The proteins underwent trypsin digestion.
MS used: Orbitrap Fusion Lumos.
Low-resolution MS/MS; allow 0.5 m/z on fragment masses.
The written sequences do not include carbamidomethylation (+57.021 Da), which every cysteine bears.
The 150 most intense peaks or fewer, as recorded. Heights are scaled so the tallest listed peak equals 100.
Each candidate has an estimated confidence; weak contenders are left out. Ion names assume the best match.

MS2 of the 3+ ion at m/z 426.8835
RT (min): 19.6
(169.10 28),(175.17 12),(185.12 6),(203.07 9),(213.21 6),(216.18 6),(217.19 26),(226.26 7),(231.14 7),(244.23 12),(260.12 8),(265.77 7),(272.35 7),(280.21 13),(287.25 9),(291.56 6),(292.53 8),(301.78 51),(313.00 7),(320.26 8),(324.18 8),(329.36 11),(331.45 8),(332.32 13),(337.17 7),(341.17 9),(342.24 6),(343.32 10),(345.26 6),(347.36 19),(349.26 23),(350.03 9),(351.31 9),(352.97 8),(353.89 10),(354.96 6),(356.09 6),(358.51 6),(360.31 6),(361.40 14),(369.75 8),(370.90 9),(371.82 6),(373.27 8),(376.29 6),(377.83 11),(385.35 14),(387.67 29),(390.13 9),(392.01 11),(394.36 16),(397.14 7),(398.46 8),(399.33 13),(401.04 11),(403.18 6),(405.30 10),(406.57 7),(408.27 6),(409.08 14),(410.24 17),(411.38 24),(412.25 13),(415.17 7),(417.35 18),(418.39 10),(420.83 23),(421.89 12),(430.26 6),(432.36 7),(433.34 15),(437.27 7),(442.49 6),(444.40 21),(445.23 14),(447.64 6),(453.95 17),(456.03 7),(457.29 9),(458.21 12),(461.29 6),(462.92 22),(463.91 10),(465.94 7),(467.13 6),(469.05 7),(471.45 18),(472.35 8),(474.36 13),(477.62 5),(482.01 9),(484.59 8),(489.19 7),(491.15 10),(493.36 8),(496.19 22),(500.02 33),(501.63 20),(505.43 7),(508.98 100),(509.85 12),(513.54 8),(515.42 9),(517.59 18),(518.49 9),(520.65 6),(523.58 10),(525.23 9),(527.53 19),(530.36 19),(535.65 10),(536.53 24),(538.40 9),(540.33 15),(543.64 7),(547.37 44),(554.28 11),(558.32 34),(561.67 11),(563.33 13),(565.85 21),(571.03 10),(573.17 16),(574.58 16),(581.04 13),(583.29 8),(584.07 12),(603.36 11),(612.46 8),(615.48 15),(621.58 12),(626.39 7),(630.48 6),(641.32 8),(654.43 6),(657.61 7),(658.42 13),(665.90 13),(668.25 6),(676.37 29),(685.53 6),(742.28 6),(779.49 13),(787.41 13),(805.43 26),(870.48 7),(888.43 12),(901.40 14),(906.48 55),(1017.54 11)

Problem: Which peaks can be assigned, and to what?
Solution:
332.32: y3 +GKK
433.34: y4 +T
547.37: y5 +N
676.37: y6 +E
805.43: y7 +E
403.18: y7^2
906.48: y8 +T
453.95: y8^2
583.29: y10^2 +MQ
373.27: b3 +LMQ
603.36: b5 +TE
301.78: b5^2
508.98: y9-H2O^2
345.26: a3
217.19: a2 or y4^2
474.36: b8^2 or b4

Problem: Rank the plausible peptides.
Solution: LMQTEENTGKK
Probability correct: 99%

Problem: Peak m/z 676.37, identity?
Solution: Identity of m/z 676.37: y6 - the last 6 residues (ENTGKK), charge 1+.

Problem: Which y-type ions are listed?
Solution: y3, y4, y5, y6, y7, y8 and y10.

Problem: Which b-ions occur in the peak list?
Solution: b3 and b5.

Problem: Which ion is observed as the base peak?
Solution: Peak at m/z 508.98, assigned y9-H2O^2: the last 9 residues (QTEENTGKK), charge 2+ after loss of water.